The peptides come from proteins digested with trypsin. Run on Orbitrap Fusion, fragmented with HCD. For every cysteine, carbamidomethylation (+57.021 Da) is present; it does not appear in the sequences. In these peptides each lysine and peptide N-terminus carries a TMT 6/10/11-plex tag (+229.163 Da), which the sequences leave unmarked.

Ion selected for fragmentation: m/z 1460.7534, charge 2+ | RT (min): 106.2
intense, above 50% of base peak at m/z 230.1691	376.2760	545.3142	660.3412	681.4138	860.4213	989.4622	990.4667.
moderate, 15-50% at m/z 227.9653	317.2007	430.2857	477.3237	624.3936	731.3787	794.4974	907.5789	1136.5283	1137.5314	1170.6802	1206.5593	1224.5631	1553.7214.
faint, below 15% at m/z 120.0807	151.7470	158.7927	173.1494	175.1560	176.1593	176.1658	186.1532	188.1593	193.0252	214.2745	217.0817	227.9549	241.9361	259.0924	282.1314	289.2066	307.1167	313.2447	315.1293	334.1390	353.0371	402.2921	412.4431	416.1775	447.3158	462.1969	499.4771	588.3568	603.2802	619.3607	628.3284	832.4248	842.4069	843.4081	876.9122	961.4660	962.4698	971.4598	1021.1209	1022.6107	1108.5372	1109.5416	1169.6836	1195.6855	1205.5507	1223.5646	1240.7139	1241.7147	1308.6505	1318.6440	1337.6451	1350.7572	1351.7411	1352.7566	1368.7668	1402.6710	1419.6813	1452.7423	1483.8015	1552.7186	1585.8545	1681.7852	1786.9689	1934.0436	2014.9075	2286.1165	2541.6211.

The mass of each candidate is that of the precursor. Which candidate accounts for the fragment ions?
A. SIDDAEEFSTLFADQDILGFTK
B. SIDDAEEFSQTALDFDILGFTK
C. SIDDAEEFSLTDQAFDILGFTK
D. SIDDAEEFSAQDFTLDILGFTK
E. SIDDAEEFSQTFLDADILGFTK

Answer: C
Matches among the b and y ions: 17 for A, 17 for B, 21 for C, 16 for D and 16 for E.

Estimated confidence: 0.99
Fragment matches:
376.28	y1 +K
477.32	y2 +T
624.39	y3 +F
681.41	y4 +G
794.50	y5 +L
907.58	y6 +I
1022.61	y7 +D
1169.68	y8 +F
1240.71	y9 +A
1368.77	y10 +Q
1483.80	y11 +D
317.20	b1 +S
430.29	b2 +I
545.31	b3 +D
660.34	b4 +D
731.38	b5 +A
860.42	b6 +E
989.46	b7 +E
1136.53	b8 +F
1223.56	b9 +S
1552.72	b12 +LTD
1350.76	y10-18
1351.74	y10-17
842.41	b6-18
971.46	b7-18
1205.55	b9-18
1318.64	b10-18
1419.68	b11-18
289.21	a1
402.29	a2
832.42	a6
961.47	a7
1108.54	a8
217.08	internal TD
259.09	internal EE
315.13	internal DQA
334.14	internal AFD
416.18	internal TDQA
462.20	internal DQAF
120.08	Imm-F
230.17	tag ion
990.47	b7+i
1137.53	b8+i
1553.72	b12+i